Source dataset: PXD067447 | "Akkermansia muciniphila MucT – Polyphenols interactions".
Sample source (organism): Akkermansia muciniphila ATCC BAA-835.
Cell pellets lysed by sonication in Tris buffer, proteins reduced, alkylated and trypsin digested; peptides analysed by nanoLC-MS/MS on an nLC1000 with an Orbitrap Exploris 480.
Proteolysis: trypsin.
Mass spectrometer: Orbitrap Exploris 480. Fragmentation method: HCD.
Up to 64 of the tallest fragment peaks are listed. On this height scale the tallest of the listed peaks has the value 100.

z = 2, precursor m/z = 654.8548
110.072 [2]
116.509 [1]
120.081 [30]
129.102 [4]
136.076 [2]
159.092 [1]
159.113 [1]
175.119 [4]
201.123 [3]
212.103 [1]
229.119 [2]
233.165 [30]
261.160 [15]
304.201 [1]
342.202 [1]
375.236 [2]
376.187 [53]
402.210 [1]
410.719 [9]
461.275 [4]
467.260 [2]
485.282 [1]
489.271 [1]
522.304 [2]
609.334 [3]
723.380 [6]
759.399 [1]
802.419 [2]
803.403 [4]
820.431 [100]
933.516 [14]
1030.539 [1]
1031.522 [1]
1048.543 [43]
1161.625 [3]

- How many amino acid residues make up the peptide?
  Its length is 11 residues.

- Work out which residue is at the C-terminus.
  Arginine, i.e. R.

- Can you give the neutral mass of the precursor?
  1307.695 Da, from (m/z − 1.00728) × 2.

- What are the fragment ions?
  820.43 [y7]; 376.19 [b3]; 1048.54 [y9]; 233.17 [a2]; 120.08 [imm F]; 261.16 [b2]; 933.52 [y8]; 410.72 [y7++]; 723.38 [y6]; 461.28 [a4]; 803.40 [y7-NH3]; 175.12 [y1]; 609.33 [y5]; 201.12 [internal SL]; 1161.63 [y10]; 229.12 [internal LD]; 522.30 [y4]; 467.26 [y8++]; 802.42 [y7-H2O]; 375.24 [y3]; 1031.52 [y9-NH3]; 212.10 [internal PN]; 342.20 [internal LDL]; 402.21 [y7-NH3++]; 1030.54 [y9-H2O]; 489.27 [b4]

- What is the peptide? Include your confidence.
  FLDLPNSFSLR 0.99